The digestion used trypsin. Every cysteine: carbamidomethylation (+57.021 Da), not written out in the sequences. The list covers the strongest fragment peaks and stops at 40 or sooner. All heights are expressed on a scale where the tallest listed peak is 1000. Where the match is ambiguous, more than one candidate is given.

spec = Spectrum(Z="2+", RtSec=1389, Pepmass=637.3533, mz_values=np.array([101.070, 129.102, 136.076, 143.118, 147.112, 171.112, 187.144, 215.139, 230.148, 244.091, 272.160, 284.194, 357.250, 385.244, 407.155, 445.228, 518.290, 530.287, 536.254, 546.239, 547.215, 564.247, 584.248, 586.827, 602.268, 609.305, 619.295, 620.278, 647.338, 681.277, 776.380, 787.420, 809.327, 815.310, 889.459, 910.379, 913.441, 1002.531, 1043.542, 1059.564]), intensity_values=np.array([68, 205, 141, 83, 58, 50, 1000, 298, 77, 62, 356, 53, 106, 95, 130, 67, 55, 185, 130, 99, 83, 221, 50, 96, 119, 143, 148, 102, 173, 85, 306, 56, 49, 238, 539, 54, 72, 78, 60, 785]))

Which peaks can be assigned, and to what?
  147.11 y1
  518.29 y4
  647.34 y5
  776.38 y6
  889.46 y7
  445.23 y7++
  1002.53 y8
  1059.56 y9
  530.29 y9++
  586.83 y10++
  215.14 b2
  272.16 b3
  385.24 b4
  129.10 y1-H2O
  187.14 a2
  357.25 a4
  143.12 internal LG-CO
  171.11 internal LG
  244.09 internal EN
  284.19 internal LGL

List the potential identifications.
  TLGLLEENKEK - almost certain, 99%

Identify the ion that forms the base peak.
What appears at m/z 187.144 is a2, namely the first 2 residues (TL), charge 1+, minus CO.

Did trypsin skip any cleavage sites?
The count is 1, after K9.

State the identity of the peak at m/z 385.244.
The ion b4 gives the peak at m/z 385.244; it corresponds to the first 4 residues (TLGL), charge 1+.